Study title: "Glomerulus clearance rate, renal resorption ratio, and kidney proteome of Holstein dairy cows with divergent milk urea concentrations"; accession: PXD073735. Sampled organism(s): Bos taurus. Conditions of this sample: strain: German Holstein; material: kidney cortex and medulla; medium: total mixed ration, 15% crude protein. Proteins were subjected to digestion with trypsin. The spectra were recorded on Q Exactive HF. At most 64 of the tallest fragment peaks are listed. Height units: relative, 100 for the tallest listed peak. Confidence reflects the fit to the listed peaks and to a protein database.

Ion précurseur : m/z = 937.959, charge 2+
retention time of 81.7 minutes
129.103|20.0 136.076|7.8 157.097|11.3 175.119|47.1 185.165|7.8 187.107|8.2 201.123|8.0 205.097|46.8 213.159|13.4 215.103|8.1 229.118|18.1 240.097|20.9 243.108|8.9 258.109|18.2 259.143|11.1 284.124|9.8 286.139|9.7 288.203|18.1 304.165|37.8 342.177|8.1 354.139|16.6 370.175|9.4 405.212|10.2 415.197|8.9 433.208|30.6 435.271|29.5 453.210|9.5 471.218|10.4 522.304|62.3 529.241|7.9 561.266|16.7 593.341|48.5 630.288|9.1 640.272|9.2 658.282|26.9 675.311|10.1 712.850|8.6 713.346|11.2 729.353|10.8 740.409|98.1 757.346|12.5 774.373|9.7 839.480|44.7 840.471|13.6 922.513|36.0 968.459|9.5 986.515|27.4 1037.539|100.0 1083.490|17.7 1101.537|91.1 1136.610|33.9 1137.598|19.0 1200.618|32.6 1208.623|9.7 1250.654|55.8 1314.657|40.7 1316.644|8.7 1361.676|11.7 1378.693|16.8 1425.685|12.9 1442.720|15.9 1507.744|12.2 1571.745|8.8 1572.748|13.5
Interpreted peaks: y(1) = 175.119, y(2) = 288.203, y(3) = 435.271, y(4) = 522.304, y(5) = 593.341, y(6) = 740.409, y(7) = 839.480, y(8) = 986.515, y(9) = 1101.537, y(10) = 1200.618, y(11) = 1314.657, y(12) = 1442.720, y(13) = 1571.745, b(2) = 205.097, b(3) = 304.165, b(4) = 433.208, b(5) = 561.266, b(6) = 675.311, b(7) = 774.373, y(8)-CH4SO = 922.513, y(9)-CH4SO = 1037.539, y(10)-CH4SO = 1136.610, y(11)-CH4SO = 1250.654, y(12)-NH3 = 1425.685, y(12)-H2O²⁺ = 712.850, y(12)-NH3²⁺ = 713.346, b(4)-H2O = 415.197, b(6)-NH3 = 658.282, b(7)-NH3 = 757.346, a(4) = 405.212, internal GV-CO = 129.103, internal GV = 157.097, internal VD-CO = 187.107, internal VE-CO = 201.123, internal VD = 215.103, internal VE = 229.118, internal EQ-H2O = 240.097, internal QN = 243.108, internal EQ = 258.109, internal GVE = 286.139, internal QNV = 342.177, internal FASF = 453.210, internal VEQN = 471.218, y(13) iso1 = 1572.748
Leading candidate: FGVEQNVDM[Oxidation]VFASFIR, very strong, 99%
Theoretical neutral mass: 1873.9033 Da
Backbone bonds with an ion: 14 of 15
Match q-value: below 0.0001
Precursor neutral mass: 1873.903 Da
Residues the ladder does not order: F1-G2